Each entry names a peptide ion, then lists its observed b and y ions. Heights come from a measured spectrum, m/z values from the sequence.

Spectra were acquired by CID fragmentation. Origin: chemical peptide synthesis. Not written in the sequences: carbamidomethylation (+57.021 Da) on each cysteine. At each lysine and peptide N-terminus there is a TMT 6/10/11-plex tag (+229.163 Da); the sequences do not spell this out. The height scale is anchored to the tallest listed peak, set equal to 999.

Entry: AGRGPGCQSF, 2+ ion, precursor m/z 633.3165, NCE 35
```text
550.777 (999) "b9++"
507.261 (410) "b8++"
514.330 (320) "b3"
965.426 (310) "y9"
752.303 (270) "y7"
443.232 (230) "b7++"
363.216 (220) "b6++"
695.282 (210) "y6"
301.207 (150) "b1"
571.351 (140) "b4"
541.208 (110) "y4"
358.229 (100) "b2"
253.118 (80) "y2"
725.426 (70) "b6"
1013.515 (60) "b8"
885.456 (40) "b7"
908.404 (40) "y8"
334.706 (30) "b5++"
381.177 (30) "y3"
483.217 (30) "y9++"
598.229 (20) "y5"
1100.547 (20) "b9"
454.706 (10) "y8++"
```

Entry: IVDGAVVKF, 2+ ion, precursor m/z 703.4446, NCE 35
```text
557.350 (999) "b3"
849.540 (989) "y6"
620.905 (380) "b8++"
1063.635 (250) "y8"
964.567 (220) "y7"
343.254 (210) "b1"
442.323 (140) "b2"
523.344 (140) "y2"
622.413 (140) "y3"
685.408 (110) "b5"
784.477 (110) "b6"
883.545 (90) "b7"
721.481 (60) "y4"
614.371 (30) "b4"
792.518 (30) "y5"
```

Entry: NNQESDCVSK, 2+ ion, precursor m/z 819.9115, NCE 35
```text
802.389 (999) "b5"
722.407 (536) "y4"
917.416 (268) "b6"
715.357 (244) "b4"
463.308 (146) "y2"
586.315 (122) "b3"
924.466 (97) "y6"
376.276 (73) "y1"
458.256 (73) "b2"
648.309 (73) "y9++"
1053.508 (73) "y7"
1176.515 (73) "b8"
1295.610 (73) "y9"
837.434 (49) "y5"
```

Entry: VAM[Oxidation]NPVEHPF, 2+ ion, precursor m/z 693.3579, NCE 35
```text
661.354 (999) "b4"
562.292 (440) "b8++"
986.440 (380) "y8"
1123.577 (190) "b8"
263.139 (120) "y2"
857.475 (90) "b6"
400.198 (60) "y3"
610.818 (50) "b9++"
529.241 (30) "y4"
725.362 (30) "y6"
547.311 (20) "b3"
1057.477 (20) "y9"
329.239 (10) "b1"
```

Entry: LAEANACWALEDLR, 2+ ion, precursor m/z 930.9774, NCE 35
```text
1573.752 (999) "b12"
1318.621 (460) "y11"
288.203 (450) "y2"
902.473 (410) "y7"
543.334 (360) "b3"
1518.701 (350) "y13"
728.414 (280) "b5"
959.482 (260) "b7"
1216.598 (260) "b9"
799.451 (250) "b6"
1247.584 (230) "y10"
1133.541 (190) "y9"
1447.663 (190) "y12"
343.254 (180) "b1"
1145.561 (180) "b8"
1062.504 (170) "y8"
1329.682 (170) "b10"
1458.725 (170) "b11"
414.291 (160) "b2"
614.371 (160) "b4"
716.394 (130) "y6"
1686.836 (80) "b13"
403.230 (70) "y3"
645.357 (70) "y5"
532.273 (30) "y4"
```

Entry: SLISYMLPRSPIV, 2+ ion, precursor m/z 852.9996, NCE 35
```text
794.460 (999) "b12++"
668.409 (500) "y6"
1037.590 (480) "b7"
924.506 (460) "b6"
781.493 (430) "y7"
1162.629 (370) "y10"
645.876 (310) "b9++"
430.286 (240) "b2"
912.534 (240) "y8"
543.370 (230) "b3"
689.392 (210) "b10++"
630.402 (170) "b4"
1275.713 (170) "y11"
317.202 (160) "b1"
737.918 (160) "b11++"
793.466 (160) "b5"
1075.597 (150) "y9"
1388.797 (80) "y12"
694.902 (70) "y12++"
571.356 (40) "y5"
638.360 (30) "y11++"
328.223 (20) "y3"
415.255 (20) "y4"
538.302 (20) "y9++"
581.818 (20) "y10++"
1290.744 (20) "b9"
1377.776 (20) "b10"
1134.643 (10) "b8"
```

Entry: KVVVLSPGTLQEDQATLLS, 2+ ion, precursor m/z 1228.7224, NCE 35
```text
1176.201 (999) "b18++"
1119.659 (749) "b17++"
1012.593 (725) "b15++"
1084.749 (725) "b6"
913.045 (571) "b13++"
997.717 (500) "b5"
977.075 (416) "b14++"
1063.117 (392) "b16++"
785.565 (345) "b3"
884.633 (274) "b4"
1372.695 (178) "y13"
587.428 (166) "b1"
855.532 (166) "b12++"
791.011 (119) "b11++"
686.497 (107) "b2"
1452.955 (107) "b10"
1117.573 (83) "y10"
1339.871 (83) "b9"
1459.728 (83) "y14"
1581.014 (71) "b11"
1710.057 (59) "b12"
726.981 (48) "b10++"
1004.490 (48) "y9"
1825.083 (48) "b13"
876.431 (36) "y8"
1181.802 (36) "b7"
1238.824 (36) "b8"
670.439 (24) "b9++"
1275.643 (24) "y12"
1572.812 (24) "y15"
1870.017 (24) "y18"
632.361 (12) "y6"
747.388 (12) "y7"
1671.880 (12) "y16"
1953.142 (12) "b14"
```

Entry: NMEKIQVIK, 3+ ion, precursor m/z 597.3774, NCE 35
```text
651.386 (999) "b7++"
481.281 (849) "b4++"
588.428 (749) "y3"
489.360 (739) "y2"
537.823 (599) "b5++"
707.928 (599) "b8++"
376.276 (579) "y1"
716.487 (559) "y4"
601.852 (260) "b6++"
344.213 (250) "b1"
658.439 (250) "y7++"
604.296 (210) "b3"
723.960 (190) "y8++"
829.571 (180) "y5"
475.254 (160) "b2"
593.918 (80) "y6++"
1074.638 (30) "b5"
188.642 (20) "y1++"
961.554 (20) "b4"
1301.765 (20) "b7"
1202.697 (10) "b6"
1414.849 (10) "b8"
```

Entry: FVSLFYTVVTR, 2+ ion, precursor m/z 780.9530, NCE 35
```text
1085.599 (999) "y9"
1184.667 (809) "y10"
823.492 (609) "b5"
377.239 (569) "b1"
885.483 (490) "y7"
676.423 (440) "b4"
476.307 (360) "b2"
738.414 (340) "y6"
1087.603 (330) "b7"
563.339 (310) "b3"
998.567 (300) "y8"
986.555 (250) "b6"
1186.671 (190) "b8"
1285.739 (120) "b9"
575.351 (110) "y5"
1386.787 (100) "b10"
375.235 (50) "y3"
474.303 (50) "y4"
276.167 (20) "y2"
592.837 (20) "y10++"
```

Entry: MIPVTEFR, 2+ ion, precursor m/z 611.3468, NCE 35
```text
900.506 (999) "b6"
322.187 (979) "y2"
748.399 (699) "y6"
474.295 (619) "b2"
361.211 (390) "b1"
861.483 (230) "y7"
670.416 (150) "b4"
771.464 (120) "b5"
1047.575 (110) "b7"
175.119 (20) "y1"
552.278 (20) "y4"
571.348 (20) "b3"
451.230 (10) "y3"
651.346 (10) "y5"
```

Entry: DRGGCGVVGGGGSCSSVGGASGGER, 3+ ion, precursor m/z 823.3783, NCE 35
```text
673.328 (999) "b13++"
690.317 (819) "y8"
876.417 (490) "y10"
796.859 (340) "b15++"
963.449 (340) "y11"
1062.469 (280) "y24++"
753.343 (270) "b14++"
789.385 (270) "y9"
840.375 (270) "b16++"
1147.508 (250) "b24++"
691.292 (220) "y16++"
633.295 (190) "y7"
982.449 (190) "b20++"
1030.530 (190) "b8"
889.909 (170) "b17++"
515.769 (150) "b8++"
544.279 (150) "b9++"
416.700 (140) "b6++"
1438.598 (140) "y17"
931.462 (130) "b7"
466.234 (120) "b7++"
629.812 (110) "b12++"
1054.476 (110) "b22++"
719.802 (100) "y17++"
1123.480 (100) "y12"
345.197 (90) "b1"
505.237 (90) "y5"
634.270 (90) "y14++"
946.931 (90) "b19++"
1087.552 (90) "b9"
601.301 (80) "b11++"
1025.965 (80) "b21++"
1381.576 (80) "y16"
1537.666 (80) "y18"
501.298 (70) "b2"
1144.573 (70) "b10"
1210.512 (70) "y13"
558.320 (60) "b3"
775.372 (60) "b5"
1267.533 (60) "y14"
1324.555 (60) "y15"
572.790 (50) "b10++"
605.759 (50) "y13++"
615.341 (50) "b4"
818.871 (50) "y19++"
918.420 (50) "b18++"
1201.594 (40) "b11"
1258.616 (40) "b12"
562.243 (30) "y12++"
662.781 (30) "y15++"
832.393 (30) "b6"
1082.987 (30) "b23++"
1345.648 (30) "b13"
361.183 (20) "y3"
388.190 (20) "b5++"
418.204 (20) "y4"
576.274 (20) "y6"
927.397 (20) "y21++"
304.162 (10) "y2"
317.151 (10) "y7++"
1679.743 (10) "b16"
1693.756 (10) "y20"
```